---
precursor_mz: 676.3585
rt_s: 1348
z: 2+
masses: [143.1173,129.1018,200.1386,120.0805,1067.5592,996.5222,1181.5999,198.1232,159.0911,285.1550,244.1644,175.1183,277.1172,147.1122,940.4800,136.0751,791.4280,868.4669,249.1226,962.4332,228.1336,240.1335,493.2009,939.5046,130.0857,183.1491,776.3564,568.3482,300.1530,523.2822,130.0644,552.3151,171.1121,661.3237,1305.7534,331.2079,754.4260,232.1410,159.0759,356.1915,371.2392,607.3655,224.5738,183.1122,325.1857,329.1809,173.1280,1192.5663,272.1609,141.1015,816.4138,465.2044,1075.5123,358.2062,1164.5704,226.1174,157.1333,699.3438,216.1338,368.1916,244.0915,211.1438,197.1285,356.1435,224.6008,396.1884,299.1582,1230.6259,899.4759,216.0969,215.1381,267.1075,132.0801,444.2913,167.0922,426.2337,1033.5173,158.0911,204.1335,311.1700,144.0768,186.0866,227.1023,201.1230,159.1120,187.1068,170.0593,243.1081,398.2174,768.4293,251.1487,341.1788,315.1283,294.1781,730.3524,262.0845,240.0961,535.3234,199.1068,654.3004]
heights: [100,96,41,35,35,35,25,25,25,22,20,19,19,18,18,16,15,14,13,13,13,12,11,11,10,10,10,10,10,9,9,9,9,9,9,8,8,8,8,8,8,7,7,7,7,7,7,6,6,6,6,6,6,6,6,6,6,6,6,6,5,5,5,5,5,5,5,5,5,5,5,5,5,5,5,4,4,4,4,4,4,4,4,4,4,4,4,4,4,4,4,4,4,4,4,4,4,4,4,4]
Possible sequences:
#1 [Carbamidomethyl]-INAGANFYIVGR	highly likely, 85%
Modifications: carbamidomethylation on the N-terminus
Calculated mass: 1350.7044 Da
Matched intensity: 35%
Backbone bonds with an ion: 10 of 11
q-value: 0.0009
Order taken from the database: F7-Y8
Assignments: 120.0805: imm(F), 136.0751: imm(Y), 143.1173: a1, 158.0911: y1-NH3, 171.1121: b1, 175.1183: y1, 232.1410: y2, 243.1081: int(NAG), 285.1550: b2, 331.2079: y3, 356.1915: b3, 396.1884: b4-NH3, 444.2913: y4, 754.4260: y6, 868.4669: y7, 939.5046: y8, 996.5222: y9, 1067.5592: y10, 1164.5704: y11-NH3, 1181.5999: y11

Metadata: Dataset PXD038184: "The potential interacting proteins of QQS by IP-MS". The analysed material came from Arabidopsis thaliana. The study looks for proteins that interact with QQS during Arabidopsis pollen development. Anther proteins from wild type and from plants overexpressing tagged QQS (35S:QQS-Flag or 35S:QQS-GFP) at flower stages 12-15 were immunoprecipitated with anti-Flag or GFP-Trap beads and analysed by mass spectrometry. Sample details: material: anthers; time: flower stage 12-15; extract: immunoprecipitate. Protease used: trypsin. Setup: LTQ, HCD.